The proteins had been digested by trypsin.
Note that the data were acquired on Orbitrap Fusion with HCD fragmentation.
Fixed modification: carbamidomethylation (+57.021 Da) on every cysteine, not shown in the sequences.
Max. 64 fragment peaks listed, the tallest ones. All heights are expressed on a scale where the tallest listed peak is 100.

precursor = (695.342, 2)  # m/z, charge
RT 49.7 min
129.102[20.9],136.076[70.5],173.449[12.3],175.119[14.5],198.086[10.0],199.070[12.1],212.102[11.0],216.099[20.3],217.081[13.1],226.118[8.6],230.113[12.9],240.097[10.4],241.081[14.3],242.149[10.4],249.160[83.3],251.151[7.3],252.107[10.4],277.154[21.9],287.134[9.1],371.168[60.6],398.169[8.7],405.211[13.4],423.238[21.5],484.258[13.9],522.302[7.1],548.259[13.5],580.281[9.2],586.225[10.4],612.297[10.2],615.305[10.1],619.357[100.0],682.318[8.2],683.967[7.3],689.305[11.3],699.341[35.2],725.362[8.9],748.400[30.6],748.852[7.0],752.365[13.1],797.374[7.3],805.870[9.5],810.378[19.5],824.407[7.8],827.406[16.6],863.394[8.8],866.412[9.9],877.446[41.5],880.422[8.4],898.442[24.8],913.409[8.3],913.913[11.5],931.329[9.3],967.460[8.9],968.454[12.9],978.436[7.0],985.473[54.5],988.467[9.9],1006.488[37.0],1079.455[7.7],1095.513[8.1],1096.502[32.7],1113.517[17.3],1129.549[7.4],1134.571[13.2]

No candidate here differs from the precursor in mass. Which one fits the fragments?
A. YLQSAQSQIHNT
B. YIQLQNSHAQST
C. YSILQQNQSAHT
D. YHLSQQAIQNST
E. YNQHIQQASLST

YLQSAQSQIHNT, labeled A.

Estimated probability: 99%
Assigned peaks: 136.076: immonium Y; 216.099: y2-18; 217.081: y2-17; 242.149: internal-LQ; 249.160: a2; 251.151: internal-IH; 252.107: internal-HN; 277.154: b2; 287.134: internal-QSA; 371.168: y3; 405.211: b3; 484.258: y4; 548.259: y10-18^2; 682.318: y6-17; 699.341: y6; 810.378: y7-17; 827.406: y7; 880.422: y8-18; 898.442: y8; 967.460: y9-18; 968.454: y9-17; 985.473: y9; 1095.513: y10-18; 1096.502: y10-17; 1113.517: y10